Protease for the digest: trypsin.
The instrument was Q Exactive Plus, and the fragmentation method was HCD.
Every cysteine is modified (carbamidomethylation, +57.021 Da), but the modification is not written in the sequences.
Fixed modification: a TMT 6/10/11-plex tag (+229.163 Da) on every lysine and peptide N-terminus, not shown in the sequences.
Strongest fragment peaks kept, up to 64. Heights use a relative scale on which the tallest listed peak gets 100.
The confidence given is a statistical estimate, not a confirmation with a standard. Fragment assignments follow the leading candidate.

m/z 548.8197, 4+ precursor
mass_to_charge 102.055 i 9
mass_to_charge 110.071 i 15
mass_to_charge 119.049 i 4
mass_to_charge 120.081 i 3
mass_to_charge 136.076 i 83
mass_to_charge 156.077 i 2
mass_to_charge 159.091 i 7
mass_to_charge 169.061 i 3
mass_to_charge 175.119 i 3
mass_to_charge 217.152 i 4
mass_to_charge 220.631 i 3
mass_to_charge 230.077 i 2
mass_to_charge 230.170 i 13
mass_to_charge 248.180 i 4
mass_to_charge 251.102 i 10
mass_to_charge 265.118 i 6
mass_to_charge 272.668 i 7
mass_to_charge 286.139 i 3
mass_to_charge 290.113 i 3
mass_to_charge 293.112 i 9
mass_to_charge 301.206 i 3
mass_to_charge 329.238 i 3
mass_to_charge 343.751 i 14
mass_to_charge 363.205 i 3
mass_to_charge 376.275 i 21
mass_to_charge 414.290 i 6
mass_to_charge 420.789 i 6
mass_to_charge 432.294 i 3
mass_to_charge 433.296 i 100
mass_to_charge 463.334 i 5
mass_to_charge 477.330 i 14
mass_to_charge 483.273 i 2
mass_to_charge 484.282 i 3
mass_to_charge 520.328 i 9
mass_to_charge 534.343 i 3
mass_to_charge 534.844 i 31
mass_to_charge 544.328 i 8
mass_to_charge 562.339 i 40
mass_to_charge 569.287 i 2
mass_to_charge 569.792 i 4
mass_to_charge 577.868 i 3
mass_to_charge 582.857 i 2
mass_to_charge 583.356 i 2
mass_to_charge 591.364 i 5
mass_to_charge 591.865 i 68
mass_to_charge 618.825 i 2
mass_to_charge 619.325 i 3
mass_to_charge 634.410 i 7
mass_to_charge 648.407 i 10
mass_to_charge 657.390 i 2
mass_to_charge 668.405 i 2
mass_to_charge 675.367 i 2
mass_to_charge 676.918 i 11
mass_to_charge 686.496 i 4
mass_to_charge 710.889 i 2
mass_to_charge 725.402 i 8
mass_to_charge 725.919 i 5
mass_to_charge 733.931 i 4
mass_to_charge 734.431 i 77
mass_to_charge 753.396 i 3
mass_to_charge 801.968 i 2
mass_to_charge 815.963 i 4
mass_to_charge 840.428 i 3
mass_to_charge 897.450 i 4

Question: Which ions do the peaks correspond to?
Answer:
- imm. E, 102.055
- imm. Y, 136.076
- y2++, 217.152
- internal-DN, 230.077
- whole tag, 230.170
- internal-YE-CO, 265.118
- y3-H2O++, 272.668
- internal-GID, 286.139
- internal-YE, 293.112
- b1, 329.238
- b2++, 343.751
- y4++, 363.205
- y1, 376.275
- b4++, 420.789
- y2, 433.296
- b5++, 477.330
- b6++, 534.844
- y3-H2O, 544.328
- y3, 562.339
- b7-H2O++, 582.857
- b7-NH3++, 583.356
- b7++, 591.865
- b8++, 648.407
- b9-NH3++, 668.405
- b9++, 676.918
- b2, 686.496
- y4, 725.402
- b10-NH3++, 725.919
- b10++, 734.431
- b11++, 815.963
- y5, 840.428
- y6, 897.450

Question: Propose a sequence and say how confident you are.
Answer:
1) VKPGIDNLGDYEGK, probability 99%

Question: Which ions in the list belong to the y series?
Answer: y1, y2, y3, y4, y5 and y6.

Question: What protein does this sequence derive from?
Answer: NAD(P)/FAD-dependent oxidoreductase (DQK91_07095, A0A6P1ZLX6), residues 113 to 126.

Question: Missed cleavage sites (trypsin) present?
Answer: Zero.